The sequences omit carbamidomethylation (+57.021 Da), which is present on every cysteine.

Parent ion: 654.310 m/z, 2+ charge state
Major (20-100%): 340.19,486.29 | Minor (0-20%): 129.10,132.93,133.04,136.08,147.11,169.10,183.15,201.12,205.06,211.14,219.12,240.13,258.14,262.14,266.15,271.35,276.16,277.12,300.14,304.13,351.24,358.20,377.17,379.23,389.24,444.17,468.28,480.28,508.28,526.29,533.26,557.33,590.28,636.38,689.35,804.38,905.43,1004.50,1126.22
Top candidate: VGM(+15.99)VTDVGGVDDK (0.99)
Modifications: oxidation on M3
Calculated monoisotopic mass: 1306.6075 Da
Explained intensity: 21%
Order taken from the database: V1-M3, G9-V10
Explained peaks: y1 +K (147.11), y2 +D (262.14), y3 +D (377.17), y5 +GV (533.26), y6 +G (590.28), y7 +V (689.35), y8 +D (804.38), y9 +T (905.43), y10 +V (1004.50), b3 +VGM(+15.99) (304.13), b3-CH4SO (240.13), a2 (129.10)

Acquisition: Proteolysis: trypsin. Spectra were acquired by HCD fragmentation; the instrument was Q Exactive HF.